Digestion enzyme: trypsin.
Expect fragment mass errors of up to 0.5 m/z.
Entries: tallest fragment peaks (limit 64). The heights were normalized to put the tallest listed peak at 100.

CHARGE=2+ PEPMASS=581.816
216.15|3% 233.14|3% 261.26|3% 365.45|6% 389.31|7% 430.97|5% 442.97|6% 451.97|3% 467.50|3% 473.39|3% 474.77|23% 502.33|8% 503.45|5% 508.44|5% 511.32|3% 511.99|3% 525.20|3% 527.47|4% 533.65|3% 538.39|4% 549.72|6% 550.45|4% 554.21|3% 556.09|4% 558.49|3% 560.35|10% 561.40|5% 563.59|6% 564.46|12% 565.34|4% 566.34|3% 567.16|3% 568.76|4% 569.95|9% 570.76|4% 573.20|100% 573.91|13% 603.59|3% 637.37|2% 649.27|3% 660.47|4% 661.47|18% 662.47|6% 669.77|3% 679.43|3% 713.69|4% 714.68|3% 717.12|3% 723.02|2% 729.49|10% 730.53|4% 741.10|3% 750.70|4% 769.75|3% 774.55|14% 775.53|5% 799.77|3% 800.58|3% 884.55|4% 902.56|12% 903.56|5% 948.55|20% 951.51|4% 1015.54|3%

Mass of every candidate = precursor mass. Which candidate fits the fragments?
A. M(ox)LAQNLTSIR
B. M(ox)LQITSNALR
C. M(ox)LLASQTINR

B

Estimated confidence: high, 99%
Assigned peaks:
473.39: y4
560.35: y5 +S
661.47: y6 +T
774.55: y7 +I
902.56: y8 +Q
261.26: b2 +M(ox)L
389.31: b3 +Q
502.33: b4 +I
884.55: y8-18
233.14: a2
573.20: precursor-18^2
775.53: y7 iso1
903.56: y8 iso1